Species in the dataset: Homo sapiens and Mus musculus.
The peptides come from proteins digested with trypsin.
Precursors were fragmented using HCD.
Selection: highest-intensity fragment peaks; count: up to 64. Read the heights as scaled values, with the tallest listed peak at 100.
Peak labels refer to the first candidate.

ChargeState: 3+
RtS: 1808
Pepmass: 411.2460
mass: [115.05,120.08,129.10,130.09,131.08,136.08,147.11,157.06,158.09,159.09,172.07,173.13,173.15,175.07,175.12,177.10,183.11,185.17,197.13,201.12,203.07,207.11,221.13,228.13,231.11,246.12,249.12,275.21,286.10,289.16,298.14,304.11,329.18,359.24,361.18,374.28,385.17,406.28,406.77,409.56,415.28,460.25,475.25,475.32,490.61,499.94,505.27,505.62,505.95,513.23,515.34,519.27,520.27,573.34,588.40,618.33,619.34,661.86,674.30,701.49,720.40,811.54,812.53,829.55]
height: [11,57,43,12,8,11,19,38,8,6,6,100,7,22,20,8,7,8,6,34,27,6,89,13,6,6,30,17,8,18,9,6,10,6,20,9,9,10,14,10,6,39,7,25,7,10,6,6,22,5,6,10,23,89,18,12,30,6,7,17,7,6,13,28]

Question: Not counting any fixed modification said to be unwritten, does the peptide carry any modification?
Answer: Modifications to report: none.

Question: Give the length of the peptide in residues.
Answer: Residue count: 11.

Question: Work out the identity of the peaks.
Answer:
  147.11 y1 +K
  275.21 y2 +K
  374.28 y3 +V
  475.32 y4 +T
  588.40 y5 +L
  701.49 y6 +L
  829.55 y7 +Q
  415.28 y7++
  515.34 y9++ +TV
  203.07 b2 +SD
  304.11 b3 +T
  129.10 y1-H2O
  130.09 y1-NH3
  811.54 y7-H2O
  812.53 y7-NH3
  406.28 y7-H2O++
  406.77 y7-NH3++
  286.10 b3-H2O
  385.17 b4-H2O
  513.23 b5-H2O
  175.07 a2
  329.18 internal TVQ

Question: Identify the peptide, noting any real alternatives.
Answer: SDTVQLLTVKK
How sure: secure

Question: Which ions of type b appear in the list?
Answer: b2 and b3.